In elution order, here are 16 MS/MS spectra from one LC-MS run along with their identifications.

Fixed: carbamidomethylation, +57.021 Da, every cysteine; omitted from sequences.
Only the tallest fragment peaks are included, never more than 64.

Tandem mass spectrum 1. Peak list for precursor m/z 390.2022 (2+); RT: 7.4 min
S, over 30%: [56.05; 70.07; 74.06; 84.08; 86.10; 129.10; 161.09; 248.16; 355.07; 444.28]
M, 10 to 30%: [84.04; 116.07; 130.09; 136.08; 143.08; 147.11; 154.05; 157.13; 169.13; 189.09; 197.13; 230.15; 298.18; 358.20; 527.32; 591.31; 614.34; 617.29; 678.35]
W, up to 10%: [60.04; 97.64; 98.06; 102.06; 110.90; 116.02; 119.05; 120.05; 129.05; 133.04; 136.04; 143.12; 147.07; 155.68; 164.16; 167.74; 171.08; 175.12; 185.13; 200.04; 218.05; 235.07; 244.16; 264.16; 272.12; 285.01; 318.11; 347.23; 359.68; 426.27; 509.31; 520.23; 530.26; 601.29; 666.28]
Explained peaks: y1 = 147.11 | y2 = 248.16 | y3 = 347.23 | y4 = 444.28 | y5 = 591.31 | y6 = 678.35 | b2 = 189.09 | y1-H2O = 129.10 | y1-NH3 = 130.09 | y2-H2O = 230.15 | y4-H2O = 426.27 | y5-CH4SO = 527.32 | b2-H2O = 171.08 | b3-CH4SO = 272.12 | b3-H2O = 318.11 | a1 = 74.06 | a2 = 161.09 | prec-CH4SO 2+ = 358.20 | internal PV-CO = 169.13 | internal PV = 197.13 | internal SM(+15.99) = 235.07 | internal PVT = 298.18 | immonium S = 60.04 | immonium P = 70.07 | immonium K-NH3 = 84.08
Interpretation: TSM(+15.99)PVTK - 99%
PTMs: oxidation on M3; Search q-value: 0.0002

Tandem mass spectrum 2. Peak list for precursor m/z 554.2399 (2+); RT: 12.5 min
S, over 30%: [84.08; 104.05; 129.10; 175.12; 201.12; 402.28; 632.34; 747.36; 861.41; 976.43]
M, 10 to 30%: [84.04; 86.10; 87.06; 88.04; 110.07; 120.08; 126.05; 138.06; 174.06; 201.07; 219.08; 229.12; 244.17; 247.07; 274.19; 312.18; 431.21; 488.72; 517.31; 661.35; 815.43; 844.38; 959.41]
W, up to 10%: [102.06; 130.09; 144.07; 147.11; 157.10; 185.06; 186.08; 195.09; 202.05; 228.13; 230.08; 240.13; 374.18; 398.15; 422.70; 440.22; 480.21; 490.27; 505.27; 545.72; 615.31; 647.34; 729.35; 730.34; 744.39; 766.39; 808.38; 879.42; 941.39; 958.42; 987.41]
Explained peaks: y1 = 175.12 | y2 = 274.19 | y3 = 402.28 | y4 = 517.31 | y5 = 632.34 | y6 = 747.36 | y6 2+ = 374.18 | y7 = 861.41 | y7 2+ = 431.21 | y8 = 976.43 | y8 2+ = 488.72 | b2 = 247.07 | y5-NH3 = 615.31 | y6-H2O = 729.35 | y6-NH3 = 730.34 | y7-NH3 = 844.38 | y7-NH3 2+ = 422.70 | y8-H2O = 958.42 | y8-NH3 = 959.41 | y8-NH3 2+ = 480.21 | a2 = 219.08 | internal DN = 230.08 | immonium K-NH3 = 84.08 | immonium N = 87.06 | immonium D = 88.04 | immonium M = 104.05
Interpretation: MDNDDDKVR - 99%
PTMs: none; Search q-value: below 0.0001

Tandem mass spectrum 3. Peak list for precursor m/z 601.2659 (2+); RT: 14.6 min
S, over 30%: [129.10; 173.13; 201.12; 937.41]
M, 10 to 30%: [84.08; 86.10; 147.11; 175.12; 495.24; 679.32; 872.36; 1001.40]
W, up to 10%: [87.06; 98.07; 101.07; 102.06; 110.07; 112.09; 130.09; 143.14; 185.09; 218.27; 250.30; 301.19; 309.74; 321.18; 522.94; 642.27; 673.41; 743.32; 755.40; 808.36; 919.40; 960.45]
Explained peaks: y1 = 147.11 | y3 = 321.18 | y5 = 495.24 | y6 = 642.27 | y7 = 743.32 | y8 = 872.36 | y9 = 1001.40 | b2 = 201.12 | y1-H2O = 129.10 | y1-NH3 = 130.09 | y7-CH4SO = 679.32 | y8-CH4SO = 808.36 | y9-CH4SO = 937.41 | a2 = 173.13 | immonium K-NH3 = 84.08 | immonium L/I = 86.10 | immonium E = 102.06
Interpretation: SLEETM(+15.99)SSSSK - 99%
PTMs: oxidation on M6; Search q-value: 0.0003

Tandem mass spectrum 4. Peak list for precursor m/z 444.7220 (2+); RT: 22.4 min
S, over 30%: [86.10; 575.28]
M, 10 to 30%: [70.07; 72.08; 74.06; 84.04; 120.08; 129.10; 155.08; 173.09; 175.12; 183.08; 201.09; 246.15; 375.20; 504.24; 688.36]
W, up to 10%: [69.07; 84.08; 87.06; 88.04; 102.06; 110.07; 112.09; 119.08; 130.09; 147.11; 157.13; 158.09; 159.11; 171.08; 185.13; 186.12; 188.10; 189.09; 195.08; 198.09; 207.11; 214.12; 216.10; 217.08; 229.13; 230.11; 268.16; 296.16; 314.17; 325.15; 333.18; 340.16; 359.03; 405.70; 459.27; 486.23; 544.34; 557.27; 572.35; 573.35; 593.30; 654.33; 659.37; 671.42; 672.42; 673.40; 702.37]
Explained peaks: y1 = 175.12 | y2 = 246.15 | y3 = 375.20 | y4 = 504.24 | y5 = 575.28 | y6 = 688.36 | b2 = 201.09 | b3 = 314.17 | y1-NH3 = 158.09 | y2-NH3 = 229.13 | y4-H2O = 486.23 | y5-H2O = 557.27 | b2-H2O = 183.08 | b3-H2O = 296.16 | a1 = 102.06 | a2 = 173.09 | internal AI-CO = 157.13 | internal AI = 185.13 | immonium E-H2O = 84.04 | immonium L/I = 86.10 | immonium R-NH3 = 112.09
Interpretation: EAIAEEAR - 99%
PTMs: none; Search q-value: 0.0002

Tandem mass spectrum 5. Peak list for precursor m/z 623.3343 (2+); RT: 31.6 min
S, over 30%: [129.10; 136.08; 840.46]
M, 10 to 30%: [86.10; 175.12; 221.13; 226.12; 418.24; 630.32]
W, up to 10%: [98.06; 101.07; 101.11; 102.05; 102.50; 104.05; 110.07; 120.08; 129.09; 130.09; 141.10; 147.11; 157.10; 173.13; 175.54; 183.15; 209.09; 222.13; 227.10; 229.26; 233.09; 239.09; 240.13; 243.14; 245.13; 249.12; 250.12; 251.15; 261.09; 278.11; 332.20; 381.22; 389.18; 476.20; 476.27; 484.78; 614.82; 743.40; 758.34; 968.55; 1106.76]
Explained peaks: y1 = 175.12 | y4 = 418.24 | y6 = 630.32 | y7 = 743.40 | y8 = 840.46 | y9 = 968.55 | y9 2+ = 484.78 | b2 = 278.11 | y9-NH3 2+ = 476.27 | b2-NH3 = 261.09 | b3-NH3 = 389.18 | a2 = 250.12 | prec-NH3 2+ = 614.82 | internal NK = 243.14 | immonium L/I = 86.10 | immonium K = 101.11 | immonium Y = 136.08
Interpretation: YNKPLPDGSVR - 99%
PTMs: none; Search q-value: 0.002

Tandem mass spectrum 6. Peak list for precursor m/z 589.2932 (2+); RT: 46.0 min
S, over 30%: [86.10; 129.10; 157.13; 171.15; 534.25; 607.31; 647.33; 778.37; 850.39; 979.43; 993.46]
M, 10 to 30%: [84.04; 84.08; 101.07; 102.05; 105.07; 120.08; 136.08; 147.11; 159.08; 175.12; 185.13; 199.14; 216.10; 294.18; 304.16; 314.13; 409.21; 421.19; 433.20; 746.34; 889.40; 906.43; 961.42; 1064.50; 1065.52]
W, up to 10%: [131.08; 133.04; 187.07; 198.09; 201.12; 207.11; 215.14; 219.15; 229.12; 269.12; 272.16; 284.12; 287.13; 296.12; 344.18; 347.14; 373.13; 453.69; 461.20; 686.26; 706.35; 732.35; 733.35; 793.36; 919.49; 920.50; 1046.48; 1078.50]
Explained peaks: y1 = 175.12 | y2 = 304.16 | y3 = 433.20 | y4 = 534.25 | y5 = 647.33 | y6 = 778.37 | y7 = 906.43 | y8 = 993.46 | y9 = 1064.50 | b2 = 185.13 | b3 = 272.16 | y2-NH3 = 287.13 | y7-NH3 = 889.40 | a2 = 157.13 | internal AS-CO = 131.08 | internal AS = 159.08 | internal SQ-H2O = 198.09 | internal IT = 215.14 | internal SQ = 216.10 | internal ITE = 344.18 | internal SQM = 347.14 | immonium E-H2O = 84.04 | immonium L/I = 86.10 | immonium Q = 101.07 | immonium E = 102.05
Interpretation: IASQMITEER - 90%
PTMs: none; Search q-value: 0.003

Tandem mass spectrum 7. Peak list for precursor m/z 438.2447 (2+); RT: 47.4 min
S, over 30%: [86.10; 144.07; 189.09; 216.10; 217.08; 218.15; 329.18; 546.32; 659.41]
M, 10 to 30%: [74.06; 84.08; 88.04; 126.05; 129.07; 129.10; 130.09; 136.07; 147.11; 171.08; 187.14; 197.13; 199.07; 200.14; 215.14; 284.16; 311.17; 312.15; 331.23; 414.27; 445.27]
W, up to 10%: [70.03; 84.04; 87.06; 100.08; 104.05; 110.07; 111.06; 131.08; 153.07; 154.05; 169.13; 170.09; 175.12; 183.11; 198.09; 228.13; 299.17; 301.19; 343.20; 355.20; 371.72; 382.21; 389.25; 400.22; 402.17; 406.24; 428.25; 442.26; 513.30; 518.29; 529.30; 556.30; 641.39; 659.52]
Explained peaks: y1 = 147.11 | y2 = 218.15 | y3 = 331.23 | y4 = 445.27 | y5 = 546.32 | y6 = 659.41 | b2 = 217.08 | y1-H2O = 129.10 | y1-NH3 = 130.09 | y2-H2O = 200.14 | y4-NH3 = 428.25 | y5-NH3 = 529.30 | y6-H2O = 641.39 | b2-H2O = 199.07 | b3-H2O = 312.15 | a1 = 88.04 | a2 = 189.09 | internal TL-CO = 187.14 | internal TL-H2O = 197.13 | internal TN-H2O = 198.09 | internal TL = 215.14 | internal TN = 216.10 | internal NI = 228.13 | internal NIA = 299.17 | internal LTN-H2O = 311.17 | internal LTN = 329.18 | internal TNIA = 400.22 | internal LTNI = 442.26 | immonium T = 74.06 | immonium K-NH3 = 84.08 | immonium L/I = 86.10 | immonium N = 87.06
Interpretation: DTLTNIAK - 99%
PTMs: none; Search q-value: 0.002

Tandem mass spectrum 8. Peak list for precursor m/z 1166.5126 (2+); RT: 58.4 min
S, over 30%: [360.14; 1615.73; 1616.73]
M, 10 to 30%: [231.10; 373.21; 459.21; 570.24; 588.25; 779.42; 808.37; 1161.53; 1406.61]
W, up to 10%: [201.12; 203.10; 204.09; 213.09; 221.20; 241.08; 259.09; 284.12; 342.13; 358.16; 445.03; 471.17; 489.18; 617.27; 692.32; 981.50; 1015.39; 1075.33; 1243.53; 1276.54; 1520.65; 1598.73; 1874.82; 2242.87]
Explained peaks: y3 = 373.21 | y5 = 617.27 | y10 = 1161.53 | y11 = 1276.54 | y14 = 1615.73 | y14 2+ = 808.37 | b2 = 231.10 | b3 = 360.14 | b4 = 459.21 | b5 = 588.25 | b2-H2O = 213.09 | b3-H2O = 342.13 | b5-H2O = 570.24 | a2 = 203.10 | internal EE-H2O = 241.08 | internal EE = 259.09 | internal EEV = 358.16 | internal DEPE = 471.17 | y14 13C = 1616.73
Interpretation: TEEVEEPIEDDEATKDEPEK - 90%
PTMs: none; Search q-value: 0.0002

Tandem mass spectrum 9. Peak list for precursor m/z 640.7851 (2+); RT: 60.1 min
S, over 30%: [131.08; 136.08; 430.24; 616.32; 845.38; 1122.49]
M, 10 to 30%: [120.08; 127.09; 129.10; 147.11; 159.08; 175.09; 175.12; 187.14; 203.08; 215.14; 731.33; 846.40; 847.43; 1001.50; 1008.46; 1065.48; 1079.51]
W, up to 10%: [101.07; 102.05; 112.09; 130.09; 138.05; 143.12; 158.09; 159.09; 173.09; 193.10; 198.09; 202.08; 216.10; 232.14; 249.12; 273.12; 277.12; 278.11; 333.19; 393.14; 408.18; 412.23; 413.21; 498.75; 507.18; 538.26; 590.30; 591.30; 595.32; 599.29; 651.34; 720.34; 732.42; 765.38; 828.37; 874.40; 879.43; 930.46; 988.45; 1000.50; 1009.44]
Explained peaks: y1 = 175.12 | y2 = 232.14 | y3 = 333.19 | y4 = 430.24 | y5 = 616.32 | y7 = 845.38 | y8 = 1008.46 | y9 = 1065.48 | y10 = 1122.49 | b2 = 159.08 | b3 = 216.10 | b4 = 273.12 | y1-NH3 = 158.09 | y4-H2O = 412.23 | y4-NH3 = 413.21 | y5-NH3 = 599.29 | y7-NH3 = 828.37 | b3-H2O = 198.09 | a2 = 131.08 | internal YN = 278.11 | internal YND = 393.14 | immonium R-NH3 = 112.09 | immonium Y = 136.08 | immonium W = 159.09
Interpretation: SAGGYNDWPTGR - 99%
PTMs: none; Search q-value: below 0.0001

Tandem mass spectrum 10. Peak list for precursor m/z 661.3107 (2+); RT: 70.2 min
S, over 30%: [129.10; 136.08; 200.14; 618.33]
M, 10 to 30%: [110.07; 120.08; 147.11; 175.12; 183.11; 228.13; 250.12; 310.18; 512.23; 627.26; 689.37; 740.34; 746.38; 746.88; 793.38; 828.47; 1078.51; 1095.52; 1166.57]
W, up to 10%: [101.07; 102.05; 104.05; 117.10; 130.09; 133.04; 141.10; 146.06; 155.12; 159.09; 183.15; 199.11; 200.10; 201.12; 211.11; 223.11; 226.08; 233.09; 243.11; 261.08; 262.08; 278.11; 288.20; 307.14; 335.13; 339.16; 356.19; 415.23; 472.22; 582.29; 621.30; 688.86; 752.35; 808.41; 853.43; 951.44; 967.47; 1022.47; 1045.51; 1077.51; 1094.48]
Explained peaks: y1 = 175.12 | y6 = 621.30 | y7 = 752.35 | y9 = 951.44 | y10 = 1022.47 | a2 = 141.10 | immonium Q = 101.07 | immonium M = 104.05 | immonium F = 120.08
Interpretation: APMAAQMFGNAGR - 90%
PTMs: none; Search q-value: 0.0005

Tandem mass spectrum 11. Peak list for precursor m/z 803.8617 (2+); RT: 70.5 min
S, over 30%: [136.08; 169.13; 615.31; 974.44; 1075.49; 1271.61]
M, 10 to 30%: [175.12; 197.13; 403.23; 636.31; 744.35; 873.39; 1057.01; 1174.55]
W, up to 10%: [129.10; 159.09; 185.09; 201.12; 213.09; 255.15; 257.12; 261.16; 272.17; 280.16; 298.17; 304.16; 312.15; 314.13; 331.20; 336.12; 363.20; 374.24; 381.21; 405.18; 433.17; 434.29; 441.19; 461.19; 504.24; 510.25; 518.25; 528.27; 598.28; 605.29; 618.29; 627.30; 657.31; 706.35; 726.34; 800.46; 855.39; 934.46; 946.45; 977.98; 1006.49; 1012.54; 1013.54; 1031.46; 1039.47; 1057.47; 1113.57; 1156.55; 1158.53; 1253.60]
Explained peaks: y1 = 175.12 | y2 = 304.16 | y3 = 403.23 | y4 = 518.25 | y5 = 615.31 | y6 = 744.35 | y7 = 873.39 | y8 = 974.44 | y9 = 1075.49 | y10 = 1174.55 | y11 = 1271.61 | y11 2+ = 636.31 | b3 = 336.12 | b4 = 433.17 | y5-NH3 = 598.28 | y6-H2O = 726.34 | y9-H2O = 1057.47 | y10-H2O = 1156.55 | y11-H2O = 1253.60 | y11-H2O 2+ = 627.30 | a4 = 405.18 | internal PV-CO = 169.13 | internal PD-CO = 185.09 | internal PV = 197.13 | internal VT = 201.12 | internal PD = 213.09 | internal PVT-H2O = 280.16 | internal PVT = 298.17 | internal PDV = 312.15 | internal EPDV = 441.19 | internal TTEE = 461.19 | internal PVTTE = 528.27 | internal PVTTEE = 657.31 | immonium Y = 136.08
Interpretation: DGYPVTTEEPDVER - 99%
PTMs: none; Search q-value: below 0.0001

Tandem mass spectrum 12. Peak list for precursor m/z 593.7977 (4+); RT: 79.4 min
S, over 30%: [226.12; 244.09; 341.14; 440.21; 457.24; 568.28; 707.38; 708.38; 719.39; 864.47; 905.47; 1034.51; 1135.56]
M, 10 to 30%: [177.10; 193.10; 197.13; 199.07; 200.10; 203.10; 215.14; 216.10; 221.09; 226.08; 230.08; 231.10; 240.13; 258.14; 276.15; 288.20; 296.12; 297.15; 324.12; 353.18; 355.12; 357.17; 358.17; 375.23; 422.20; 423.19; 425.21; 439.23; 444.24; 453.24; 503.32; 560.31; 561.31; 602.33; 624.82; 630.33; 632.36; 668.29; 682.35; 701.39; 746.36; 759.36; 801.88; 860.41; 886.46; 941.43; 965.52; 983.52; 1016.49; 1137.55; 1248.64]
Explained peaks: y2 = 276.15 | y3 = 375.23 | y4 = 503.32 | y5 = 632.36 | y6 = 719.39 | y7 = 905.47 | y7 2+ = 453.24 | y8 = 1034.51 | y9 = 1135.56 | y9 2+ = 568.28 | y10 = 1248.64 | y10 2+ = 624.82 | y12 2+ = 746.36 | b2 = 230.08 | b3 = 358.17 | b4 = 457.24 | b6 = 682.35 | y2-H2O = 258.14 | y8-H2O = 1016.49 | y13-NH3 2+ = 801.88 | b3-NH3 = 341.14 | b4-H2O = 439.23 | b4-NH3 = 440.21 | internal VP = 197.13 | internal QA = 200.10 | internal TE-CO = 203.10 | internal IT = 215.14 | internal NE-CO = 216.10 | internal NE-H2O = 226.08 | internal PQ = 226.12 | internal TE = 231.10 | internal NE = 244.09 | internal PQA = 297.15 | internal NEI = 357.17 | internal PQAQ = 425.21 | internal SEKV = 444.24 | internal PQAQNE = 668.29
Interpretation: NDKVPQAQNEITEWSEKVEK - 99%
PTMs: none; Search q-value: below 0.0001

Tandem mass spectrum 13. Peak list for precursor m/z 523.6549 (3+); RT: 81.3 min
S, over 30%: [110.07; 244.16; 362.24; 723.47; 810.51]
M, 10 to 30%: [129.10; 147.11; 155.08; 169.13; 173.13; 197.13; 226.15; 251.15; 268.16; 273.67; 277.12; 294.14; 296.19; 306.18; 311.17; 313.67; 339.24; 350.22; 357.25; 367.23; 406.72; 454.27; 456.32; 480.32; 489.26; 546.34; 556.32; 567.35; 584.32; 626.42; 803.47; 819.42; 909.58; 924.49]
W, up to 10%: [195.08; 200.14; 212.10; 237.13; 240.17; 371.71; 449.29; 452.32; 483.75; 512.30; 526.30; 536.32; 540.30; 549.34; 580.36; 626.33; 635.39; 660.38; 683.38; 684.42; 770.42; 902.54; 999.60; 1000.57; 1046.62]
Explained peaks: y1 = 147.11 | y2 = 244.16 | y3 = 357.25 | y4 = 456.32 | y6 = 626.42 | y7 = 723.47 | y7 2+ = 362.24 | y8 = 810.51 | y9 = 909.58 | y10 = 1046.62 | y11 2+ = 580.36 | b2 = 212.10 | b3 = 311.17 | b6 = 660.38 | y1-H2O = 129.10 | y2-H2O = 226.15 | y3-H2O = 339.24 | b2-NH3 = 195.08 | b3-NH3 = 294.14 | b7-NH3 2+ = 371.71 | internal PG = 155.08 | internal PV-CO = 169.13 | internal PV = 197.13 | internal HV = 237.13 | internal IH = 251.15 | internal PGI = 268.16 | internal PVV = 296.19 | internal VIH = 350.22 | internal PGIV = 367.23 | internal VVIH = 449.29 | internal PGIVL = 480.32 | internal PVVIH = 546.34 | immonium H = 110.07
Interpretation: NPVVIHVSPGIVLPK - 99%
PTMs: none; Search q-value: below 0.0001

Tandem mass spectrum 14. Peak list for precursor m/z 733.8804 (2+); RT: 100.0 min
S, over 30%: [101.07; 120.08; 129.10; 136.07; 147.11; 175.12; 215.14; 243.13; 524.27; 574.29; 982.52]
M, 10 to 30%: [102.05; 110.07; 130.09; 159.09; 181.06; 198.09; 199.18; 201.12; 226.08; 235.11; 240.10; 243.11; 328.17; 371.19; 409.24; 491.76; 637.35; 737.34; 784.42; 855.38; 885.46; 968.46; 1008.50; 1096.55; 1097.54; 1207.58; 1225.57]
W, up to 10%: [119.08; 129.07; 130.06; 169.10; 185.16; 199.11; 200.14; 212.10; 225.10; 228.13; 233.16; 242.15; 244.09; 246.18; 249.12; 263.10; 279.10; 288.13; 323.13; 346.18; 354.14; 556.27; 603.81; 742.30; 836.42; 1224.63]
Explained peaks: y1 = 147.11 | y2 = 246.18 | y3 = 409.24 | y4 = 524.27 | y5 = 637.35 | y6 = 784.42 | y8 = 982.52 | y8 2+ = 491.76 | y9 = 1096.55 | y10 = 1224.63 | b2 = 243.13 | b3 = 371.19 | y1-H2O = 129.10 | y1-NH3 = 130.09 | y10-H2O 2+ = 603.81 | a2 = 215.14 | internal PT = 199.11 | internal NP = 212.10 | internal QN = 243.11 | internal TF = 249.12 | internal DY = 279.10 | internal PTF-H2O = 328.17 | internal PTF = 346.18 | internal PTFLD = 574.29 | immonium Q = 101.07 | immonium E = 102.05 | immonium F = 120.08 | immonium Y = 136.07
Interpretation: IEQNPTFLDYVK - 99%
PTMs: none; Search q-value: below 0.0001

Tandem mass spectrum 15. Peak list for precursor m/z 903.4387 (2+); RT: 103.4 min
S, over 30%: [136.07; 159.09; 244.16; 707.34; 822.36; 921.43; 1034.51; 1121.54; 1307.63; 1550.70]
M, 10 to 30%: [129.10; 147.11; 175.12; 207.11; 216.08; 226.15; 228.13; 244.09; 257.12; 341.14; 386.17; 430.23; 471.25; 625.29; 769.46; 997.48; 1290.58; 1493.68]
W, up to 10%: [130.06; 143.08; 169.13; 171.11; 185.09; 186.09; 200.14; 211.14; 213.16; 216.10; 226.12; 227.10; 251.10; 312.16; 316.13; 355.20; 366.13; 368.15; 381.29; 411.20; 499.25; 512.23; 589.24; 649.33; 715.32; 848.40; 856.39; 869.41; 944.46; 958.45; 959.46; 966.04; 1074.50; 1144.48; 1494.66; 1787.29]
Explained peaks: y1 = 147.11 | y2 = 244.16 | y4 = 430.23 | y6 = 707.34 | y7 = 822.36 | y8 = 921.43 | y9 = 1034.51 | y10 = 1121.54 | y11 = 1307.63 | y13 = 1493.68 | y14 = 1550.70 | b2 = 143.08 | b6 = 499.25 | y1-H2O = 129.10 | y2-H2O = 226.15 | y3-H2O = 355.20 | y11-NH3 = 1290.58 | internal IG = 171.11 | internal LV = 213.16 | internal EP = 227.10 | internal IGG = 228.13 | internal GGE = 244.09 | internal EW = 316.13 | immonium Y = 136.07 | immonium W = 159.09
Interpretation: AAIGGEWSLVDYNGEPK - 99%
PTMs: none; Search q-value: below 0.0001

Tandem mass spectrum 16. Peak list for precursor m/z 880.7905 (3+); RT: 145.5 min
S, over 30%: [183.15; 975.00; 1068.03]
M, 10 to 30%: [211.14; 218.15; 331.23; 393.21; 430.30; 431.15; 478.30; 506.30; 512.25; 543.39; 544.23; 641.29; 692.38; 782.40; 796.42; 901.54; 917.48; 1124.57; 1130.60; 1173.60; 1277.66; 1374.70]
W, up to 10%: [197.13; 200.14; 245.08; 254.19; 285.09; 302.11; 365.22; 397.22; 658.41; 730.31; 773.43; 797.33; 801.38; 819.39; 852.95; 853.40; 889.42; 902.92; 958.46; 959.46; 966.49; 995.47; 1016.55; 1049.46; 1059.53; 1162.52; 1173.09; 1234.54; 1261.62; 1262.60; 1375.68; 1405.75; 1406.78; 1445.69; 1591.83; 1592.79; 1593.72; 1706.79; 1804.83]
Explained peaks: y2 = 218.15 | y3 = 331.23 | y4 = 430.30 | y5 = 543.39 | y6 = 658.41 | y7 = 773.43 | y8 = 901.54 | y9 = 1016.55 | y10 = 1130.60 | y11 = 1277.66 | y12 = 1405.75 | y14 = 1591.83 | y14 2+ = 796.42 | y15 2+ = 852.95 | y16 2+ = 917.48 | y17 2+ = 975.00 | y18 2+ = 1068.03 | y19 2+ = 1124.57 | y20 2+ = 1173.09 | y20 3+ = 782.40 | b4 = 393.21 | b5 = 506.30 | b6 = 692.38 | y2-H2O = 200.14 | y17-NH3 2+ = 966.49 | y18-NH3 2+ = 1059.53 | a2 = 197.13 | a4 = 365.22 | a5 = 478.30 | internal PI-CO = 183.15 | internal PI = 211.14 | internal DE = 245.08 | internal WD = 302.11 | internal PIW = 397.22 | internal WDE = 431.15 | internal PIWD = 512.25 | internal PIWDE = 641.29
Interpretation: (-17.03)-QLAPIWDELGEKFNDKDDIVIAK - 99%
PTMs: cyclisation to pyroglutamate on the N-terminus; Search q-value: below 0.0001

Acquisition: Sample organism: Mytilus edulis. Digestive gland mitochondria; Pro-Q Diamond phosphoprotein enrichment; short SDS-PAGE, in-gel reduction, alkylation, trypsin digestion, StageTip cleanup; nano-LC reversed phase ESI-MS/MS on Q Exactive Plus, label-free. Conditions of this sample: material: digestive gland mitochondria; extract: phosphoprotein enrichment; treatment: hypoxia-reoxygenation (10 min anoxia, 15 min reoxygenation). The protease here was trypsin.